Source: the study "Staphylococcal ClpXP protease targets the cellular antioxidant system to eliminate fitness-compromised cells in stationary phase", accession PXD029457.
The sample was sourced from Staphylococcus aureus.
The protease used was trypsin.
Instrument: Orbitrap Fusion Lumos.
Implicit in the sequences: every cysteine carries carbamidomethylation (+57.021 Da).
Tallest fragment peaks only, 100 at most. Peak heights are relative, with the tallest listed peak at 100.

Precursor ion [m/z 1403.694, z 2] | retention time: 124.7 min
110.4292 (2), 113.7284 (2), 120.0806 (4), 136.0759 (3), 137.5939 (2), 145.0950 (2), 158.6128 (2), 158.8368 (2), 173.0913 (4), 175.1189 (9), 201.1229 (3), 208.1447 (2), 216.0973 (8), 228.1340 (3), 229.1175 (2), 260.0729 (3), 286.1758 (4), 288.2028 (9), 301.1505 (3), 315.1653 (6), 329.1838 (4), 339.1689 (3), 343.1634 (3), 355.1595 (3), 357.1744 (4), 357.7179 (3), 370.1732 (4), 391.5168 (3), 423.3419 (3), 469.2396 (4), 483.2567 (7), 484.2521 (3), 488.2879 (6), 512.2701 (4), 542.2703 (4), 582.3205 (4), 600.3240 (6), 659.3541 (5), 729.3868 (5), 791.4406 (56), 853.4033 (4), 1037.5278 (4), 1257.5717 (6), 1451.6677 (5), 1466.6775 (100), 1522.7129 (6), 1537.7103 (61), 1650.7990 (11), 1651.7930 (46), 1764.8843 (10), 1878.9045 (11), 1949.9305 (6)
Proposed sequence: TAISQVEAGADIIAPSNMMDGFVAEIR
Conf.: 99%
PTMs: none
Molecular formula: C120H196N32O41S2
Backbone bonds with an ion: 11 of 26
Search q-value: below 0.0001
Peak assignments: 175.12 y1 | 288.20 y2 | 488.29 y4 | 791.44 y7 | 1466.68 y13 | 1537.71 y14 | 1650.80 y15 | 1878.90 y17 | 1949.93 y18 | 173.09 b2 | 286.18 b3 | 483.26 b5-18 | 582.32 b6-18 | 145.10 a2 | 201.12 internal IS | 216.10 internal SQ | 228.13 internal QV | 229.12 internal VE | 315.17 internal SQV | 329.18 internal ISQ | 339.17 internal QVE-18 | 357.17 internal QVE | 370.17 internal APSN | 120.08 F immonium